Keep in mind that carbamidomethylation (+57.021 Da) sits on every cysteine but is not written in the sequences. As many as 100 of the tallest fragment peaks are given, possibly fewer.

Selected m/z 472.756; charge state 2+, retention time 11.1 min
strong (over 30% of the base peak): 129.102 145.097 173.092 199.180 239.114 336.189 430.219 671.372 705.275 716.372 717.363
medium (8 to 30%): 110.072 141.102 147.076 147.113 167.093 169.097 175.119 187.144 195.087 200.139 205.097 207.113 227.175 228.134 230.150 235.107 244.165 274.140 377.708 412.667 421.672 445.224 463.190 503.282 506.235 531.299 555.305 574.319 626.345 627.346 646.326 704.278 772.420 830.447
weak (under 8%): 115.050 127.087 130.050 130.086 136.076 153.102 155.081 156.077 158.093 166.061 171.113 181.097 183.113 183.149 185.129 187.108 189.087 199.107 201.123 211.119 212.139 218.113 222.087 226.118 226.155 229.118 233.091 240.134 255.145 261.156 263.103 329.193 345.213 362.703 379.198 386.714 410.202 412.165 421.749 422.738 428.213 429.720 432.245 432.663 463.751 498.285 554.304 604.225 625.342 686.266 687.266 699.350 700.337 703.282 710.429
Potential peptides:
- TATPAASTPK [99%]
Mods: none
Molecular formula: C40H69N11O15
Monoisotopic mass: 943.4975 Da
Intensity explained: 29%
Cleavages seen: 8 of 9
From protein: Eukaryotic peptide chain release factor GTP-binding subunit (A0A0F7SH46)
Organism: Phaffia rhodozyma
Observed mass: 943.497 Da
Order not shown by the fragments: T1-A2
Assigned peaks:
129.102 → y1-H2O
130.086 → y1-NH3
145.097 → a2
147.113 → y1
155.081 → b2-H2O
173.092 → b2
226.155 → y2-H2O
240.134 → int PAA
244.165 → y2
274.140 → b3
336.189 → y7 2+
345.213 → y3
377.708 → y8-H2O 2+
386.714 → y8 2+
428.213 → int PAAST
432.245 → y4
463.751 → precursor-H2O 2+
503.282 → y5
574.319 → y6
671.372 → y7
772.420 → y8

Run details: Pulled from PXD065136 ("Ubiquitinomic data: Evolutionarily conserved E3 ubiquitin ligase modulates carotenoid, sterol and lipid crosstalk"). The sample material stems from Phaffia rhodozyma. Proteins were extracted from 12 h cultures in urea buffer, alkylated with iodoacetamide, digested with trypsin and desalted on C18. K-ε-GG peptides were enriched by antibody. Analysis used nanoLC C18 on a Q Exactive HF-X in positive mode, DDA top20 with HCD. Sample conditions: strain: CBS 6938; genotype: wild type; material: cells; time: 12 h culture; extract: K-ε-GG ubiquitin remnant peptide enrichment. The digestion used trypsin. Instrument and fragmentation method: Q Exactive HF-X, HCD.